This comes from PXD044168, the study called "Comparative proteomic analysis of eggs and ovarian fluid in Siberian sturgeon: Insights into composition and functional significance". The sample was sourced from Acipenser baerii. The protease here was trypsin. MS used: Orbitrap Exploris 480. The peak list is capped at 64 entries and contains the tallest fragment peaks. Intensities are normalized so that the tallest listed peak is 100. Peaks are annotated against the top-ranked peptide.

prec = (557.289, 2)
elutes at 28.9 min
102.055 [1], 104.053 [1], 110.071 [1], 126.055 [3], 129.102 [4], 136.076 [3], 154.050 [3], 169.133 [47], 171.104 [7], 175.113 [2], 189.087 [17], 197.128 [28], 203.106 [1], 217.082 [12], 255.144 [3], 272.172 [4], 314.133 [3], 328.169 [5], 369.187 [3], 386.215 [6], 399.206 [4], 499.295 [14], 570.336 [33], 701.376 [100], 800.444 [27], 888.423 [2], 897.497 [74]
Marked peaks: 701.376 = y_6, 897.497 = y_8, 169.133 = int PV-CO, 570.336 = y_5, 197.128 = int PV, 800.444 = y_7, 189.087 = a_2, 499.295 = y_4, 217.082 = b_2, 386.215 = y_3, 328.169 = int PVM, 272.172 = y_2, 399.206 = int PVMA, 255.144 = y_2-NH3, 314.133 = b_3, 369.187 = y_3-NH3, 104.053 = M immonium, 102.055 = E immonium
Top hit: SEPVMAINPR, probability 0.99
PTMs: none | Calculated monoisotopic mass: 1112.5648 Da | Stretches of unproven order: S1-E2, P9-R10